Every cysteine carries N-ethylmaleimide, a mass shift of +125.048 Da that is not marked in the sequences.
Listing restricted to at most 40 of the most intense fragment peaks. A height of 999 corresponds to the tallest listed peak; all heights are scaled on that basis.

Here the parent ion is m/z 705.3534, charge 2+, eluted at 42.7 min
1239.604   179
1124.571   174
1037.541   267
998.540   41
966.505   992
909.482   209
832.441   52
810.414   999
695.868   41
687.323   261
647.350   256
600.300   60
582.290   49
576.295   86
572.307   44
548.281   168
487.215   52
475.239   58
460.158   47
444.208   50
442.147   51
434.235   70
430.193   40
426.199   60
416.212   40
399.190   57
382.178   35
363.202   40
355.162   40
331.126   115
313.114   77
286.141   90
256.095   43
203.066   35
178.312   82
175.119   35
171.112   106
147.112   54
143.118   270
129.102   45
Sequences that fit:
1) GIDSAGVYVNASTR (high)
Chemical formula: C59H96N18O22
Calculated monoisotopic mass: 1408.6947 Da
Mass error: -1.7 ppm
Share of listed intensity explained: 81%
Bonds covered: 11 of 13
Order not fixed by the main ion series: G1-I2, S12-T13
Labelled peaks:
ion	m/z
a2	143.118
b2	171.112
y1	175.119
int(DS)	203.066
b3	286.141
int(DSAG)	331.126
b4-H2O	355.162
y3	363.202
a5	416.212
b5-H2O	426.199
y4	434.235
b5	444.208
y9-NH3++	475.239
y5	548.281
a7	572.307
b7-H2O	582.290
b7	600.300
y6	647.350
y7	810.414
y8	909.482
y9	966.505
y10	1037.541
y11	1124.571
y12	1239.604

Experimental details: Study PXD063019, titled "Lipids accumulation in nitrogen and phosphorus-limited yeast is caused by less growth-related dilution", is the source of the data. Species listed for the study: Yarrowia lipolytica and Rhodotorula toruloides. Recorded for this sample: strain: IFO0880; material: cells; method: label-free data-dependent acquisition, Orbitrap Fusion Lumos. Digestion: trypsin. Tandem mass spectra were obtained by HCD.